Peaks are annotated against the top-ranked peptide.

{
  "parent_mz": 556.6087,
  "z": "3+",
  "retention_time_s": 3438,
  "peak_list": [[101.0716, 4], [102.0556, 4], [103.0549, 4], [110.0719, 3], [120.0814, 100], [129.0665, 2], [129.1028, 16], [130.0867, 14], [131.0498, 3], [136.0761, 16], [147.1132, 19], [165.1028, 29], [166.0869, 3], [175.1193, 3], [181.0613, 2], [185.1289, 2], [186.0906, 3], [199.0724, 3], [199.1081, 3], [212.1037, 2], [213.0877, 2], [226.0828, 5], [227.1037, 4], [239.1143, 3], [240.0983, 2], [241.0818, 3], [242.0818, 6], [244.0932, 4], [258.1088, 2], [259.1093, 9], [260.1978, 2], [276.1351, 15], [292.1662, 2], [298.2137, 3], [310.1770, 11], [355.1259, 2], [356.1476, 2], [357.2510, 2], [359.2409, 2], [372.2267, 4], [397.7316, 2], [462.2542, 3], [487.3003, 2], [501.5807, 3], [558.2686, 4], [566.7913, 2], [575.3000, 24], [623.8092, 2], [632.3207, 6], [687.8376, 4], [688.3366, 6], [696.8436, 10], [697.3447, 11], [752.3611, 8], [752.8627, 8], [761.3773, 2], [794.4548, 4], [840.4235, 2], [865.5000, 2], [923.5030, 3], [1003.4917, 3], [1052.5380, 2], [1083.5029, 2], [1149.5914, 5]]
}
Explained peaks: 101.0716 [Q immonium] | 102.0556 [E immonium] | 120.0814 [F immonium] | 129.1028 [y1-18] | 130.0867 [y1-17] | 136.0761 [Y immonium] | 147.1132 [y1] | 199.1081 [int(PE-28)] | 212.1037 [int(NP)] | 226.0828 [int(EN-18)] | 227.1037 [int(PE)] | 240.0983 [int(QE-18)] | 244.0932 [int(EN)] | 258.1088 [int(QE)] | 259.1093 [b2-17] | 276.1351 [b2] | 292.1662 [y2-18] | 310.1770 [y2] | 356.1476 [int(PEE)] | 397.7316 [y7^2+] | 462.2542 [y8^2+] | 566.7913 [y10-17^2+] | 575.3000 [y10^2+] | 623.8092 [y11-17^2+] | 632.3207 [y11^2+] | 687.8376 [y12-18^2+] | 688.3366 [y12-17^2+] | 696.8436 [y12^2+] | 697.3447 [y12^2+ isotope] | 794.4548 [y7] | 923.5030 [y8] | 1052.5380 [y9] | 1149.5914 [y10]
Putative peptide: FQENPEEGRASIYK (confident)
PTMs: none; Chemical formula: C73H110N20O25; Error: +5.5 ppm; Matched intensity: 72%; Bonds covered: 8 of 13; Stretches of unproven order: F1-Q2, G8-I12

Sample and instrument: Sampled organism(s): Homo sapiens. Sample conditions: method: Q Exactive, LC-MS/MS. The digest was prepared with trypsin. The data were collected using HCD fragmentation.